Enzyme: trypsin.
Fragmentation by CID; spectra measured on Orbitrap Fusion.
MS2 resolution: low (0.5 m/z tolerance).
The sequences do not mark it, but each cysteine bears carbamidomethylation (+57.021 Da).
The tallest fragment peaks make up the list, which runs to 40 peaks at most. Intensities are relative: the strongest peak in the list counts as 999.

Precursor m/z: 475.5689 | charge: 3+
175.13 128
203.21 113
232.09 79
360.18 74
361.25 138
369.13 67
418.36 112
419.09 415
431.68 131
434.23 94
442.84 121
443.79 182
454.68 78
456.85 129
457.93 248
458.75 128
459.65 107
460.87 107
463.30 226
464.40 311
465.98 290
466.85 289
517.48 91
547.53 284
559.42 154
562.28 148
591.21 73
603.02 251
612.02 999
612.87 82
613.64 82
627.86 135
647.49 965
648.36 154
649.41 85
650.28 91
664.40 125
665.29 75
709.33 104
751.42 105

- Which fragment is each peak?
  y1 +R	175.13
y4 +SHY	562.28
y5 +F	709.33
y7++ +KA	454.68
y9++ +AN	547.53
y10++ +E	612.02
y11++ +A	647.49
b2 +MA	203.21

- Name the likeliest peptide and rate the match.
  MAEANKAFSHYR, secure, 99%

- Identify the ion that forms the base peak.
  The m/z 612.02 peak is y10++, meaning the last 10 residues (EANKAFSHYR), charge 2+.